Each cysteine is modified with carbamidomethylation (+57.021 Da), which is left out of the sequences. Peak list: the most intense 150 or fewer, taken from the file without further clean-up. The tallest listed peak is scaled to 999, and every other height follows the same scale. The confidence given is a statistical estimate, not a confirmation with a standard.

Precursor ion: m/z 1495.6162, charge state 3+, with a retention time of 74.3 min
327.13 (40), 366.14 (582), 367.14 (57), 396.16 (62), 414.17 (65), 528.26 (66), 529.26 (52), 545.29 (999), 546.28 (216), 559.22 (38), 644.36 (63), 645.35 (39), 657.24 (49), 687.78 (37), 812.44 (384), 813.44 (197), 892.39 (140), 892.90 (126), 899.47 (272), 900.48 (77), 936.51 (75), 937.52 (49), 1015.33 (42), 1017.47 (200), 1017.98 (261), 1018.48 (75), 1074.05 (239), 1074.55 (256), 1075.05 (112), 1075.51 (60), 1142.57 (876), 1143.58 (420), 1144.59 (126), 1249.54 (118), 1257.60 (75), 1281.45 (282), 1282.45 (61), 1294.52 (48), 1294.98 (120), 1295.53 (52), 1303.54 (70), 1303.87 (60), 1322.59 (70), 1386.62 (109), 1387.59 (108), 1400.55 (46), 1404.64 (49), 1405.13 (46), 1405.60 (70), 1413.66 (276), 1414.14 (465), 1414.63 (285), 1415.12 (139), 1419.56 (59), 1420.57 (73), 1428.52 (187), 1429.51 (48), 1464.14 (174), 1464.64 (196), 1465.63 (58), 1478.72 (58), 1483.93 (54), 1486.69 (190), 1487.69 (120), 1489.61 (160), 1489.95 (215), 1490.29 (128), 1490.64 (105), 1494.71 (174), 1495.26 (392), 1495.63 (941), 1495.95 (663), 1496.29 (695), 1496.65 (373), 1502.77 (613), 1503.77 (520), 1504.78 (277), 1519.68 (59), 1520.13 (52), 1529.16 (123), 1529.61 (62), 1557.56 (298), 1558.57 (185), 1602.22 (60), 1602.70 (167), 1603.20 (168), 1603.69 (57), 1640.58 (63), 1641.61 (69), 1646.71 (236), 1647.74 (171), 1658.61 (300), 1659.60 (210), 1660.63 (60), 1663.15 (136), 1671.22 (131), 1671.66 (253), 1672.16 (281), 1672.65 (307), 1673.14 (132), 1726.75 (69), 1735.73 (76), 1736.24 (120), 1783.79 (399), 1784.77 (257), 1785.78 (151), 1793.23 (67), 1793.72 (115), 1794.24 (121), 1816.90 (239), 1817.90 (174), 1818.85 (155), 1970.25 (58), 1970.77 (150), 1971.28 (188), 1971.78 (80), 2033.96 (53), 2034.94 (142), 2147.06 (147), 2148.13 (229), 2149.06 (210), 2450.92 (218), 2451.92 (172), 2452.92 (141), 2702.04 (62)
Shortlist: no confident match

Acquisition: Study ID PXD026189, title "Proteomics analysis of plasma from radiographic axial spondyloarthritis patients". Sample from Homo sapiens. Sample conditions: material: depleted plasma; treatment: adalimumab; clinical group: axial spondyloarthritis, non-responder. Digestion: trypsin. MS/MS acquired on Q Exactive HF.